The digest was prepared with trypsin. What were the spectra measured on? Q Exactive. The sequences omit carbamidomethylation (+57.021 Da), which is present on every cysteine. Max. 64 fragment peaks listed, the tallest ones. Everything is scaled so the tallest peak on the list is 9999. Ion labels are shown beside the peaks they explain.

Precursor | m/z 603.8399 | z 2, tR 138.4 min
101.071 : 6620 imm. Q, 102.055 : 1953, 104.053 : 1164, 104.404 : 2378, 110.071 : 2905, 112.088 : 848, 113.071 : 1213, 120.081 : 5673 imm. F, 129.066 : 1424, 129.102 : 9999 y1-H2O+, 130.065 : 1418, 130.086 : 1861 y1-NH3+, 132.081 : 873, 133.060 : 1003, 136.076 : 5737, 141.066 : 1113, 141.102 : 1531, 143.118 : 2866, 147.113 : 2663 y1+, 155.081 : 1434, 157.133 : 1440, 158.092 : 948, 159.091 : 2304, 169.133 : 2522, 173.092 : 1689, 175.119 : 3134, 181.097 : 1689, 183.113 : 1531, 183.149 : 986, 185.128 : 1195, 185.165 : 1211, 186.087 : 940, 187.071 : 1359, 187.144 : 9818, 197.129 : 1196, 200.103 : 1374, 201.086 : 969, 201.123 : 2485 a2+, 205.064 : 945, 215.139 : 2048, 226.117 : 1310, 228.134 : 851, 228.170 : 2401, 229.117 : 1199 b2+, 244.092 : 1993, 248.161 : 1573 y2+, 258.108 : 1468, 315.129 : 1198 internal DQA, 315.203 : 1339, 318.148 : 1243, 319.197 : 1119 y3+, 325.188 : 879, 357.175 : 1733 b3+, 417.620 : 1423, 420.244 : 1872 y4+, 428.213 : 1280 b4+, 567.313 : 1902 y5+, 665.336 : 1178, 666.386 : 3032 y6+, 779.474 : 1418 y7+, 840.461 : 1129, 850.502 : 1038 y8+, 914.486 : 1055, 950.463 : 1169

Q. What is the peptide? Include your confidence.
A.
1. LDQAIVFTATK, 99%

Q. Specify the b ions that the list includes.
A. b2, b3 and b4.

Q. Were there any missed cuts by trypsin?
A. None.

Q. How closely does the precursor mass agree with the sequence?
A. The error is -0.3 ppm relative to the theoretical m/z of 603.8401.